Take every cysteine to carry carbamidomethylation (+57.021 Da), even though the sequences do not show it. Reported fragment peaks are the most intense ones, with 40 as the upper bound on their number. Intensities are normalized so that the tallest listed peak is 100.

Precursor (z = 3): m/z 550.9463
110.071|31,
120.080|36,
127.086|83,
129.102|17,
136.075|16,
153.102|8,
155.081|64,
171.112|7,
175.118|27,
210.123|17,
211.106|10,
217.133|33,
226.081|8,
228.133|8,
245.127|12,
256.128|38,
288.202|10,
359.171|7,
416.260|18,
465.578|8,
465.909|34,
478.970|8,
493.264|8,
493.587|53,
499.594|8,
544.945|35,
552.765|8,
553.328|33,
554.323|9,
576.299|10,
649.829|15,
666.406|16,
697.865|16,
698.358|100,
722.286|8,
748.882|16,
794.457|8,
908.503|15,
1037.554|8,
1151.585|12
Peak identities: {"y1": 175.118, "y2": 288.202, "y3": 416.260, "y5": 666.406, "y6": 794.457, "y7": 908.503, "y9": 1151.585, "y9 2+": 576.299, "y10 2+": 649.829, "y11 2+": 698.358, "y11 3+": 465.909, "y12 2+": 748.882, "b2": 155.081, "b3": 256.128, "a2": 127.086, "a3": 228.133, "precursor-H2O 3+": 544.945, "int(PF-CO)": 217.133, "int(PF)": 245.127, "Imm-H": 110.071, "Imm-F": 120.080}
Ranking: {"GPTPFN[Deamidated]QNQLHQLR": 0.55, "GPTPFNQ[Deamidated]NQLHQLR": 0.40}
Too few site-determining ions to place the modification firmly.
Protein match: SWI/SNF-related matrix-associated actin-dependent regulator of chromatin subfamily A member 4 (SMARCA4, P51532)
Taxon: Homo sapiens

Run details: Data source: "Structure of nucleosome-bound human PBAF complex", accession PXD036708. Biological source: Homo sapiens. The sample: strain: Expi293F; material: purified recombinant PBAF complex bound to acetylated nucleosome; treatment: DSS cross-linking with ADP-BeF3. For digestion, trypsin was used. MS/MS on Q Exactive, fragmentation by HCD.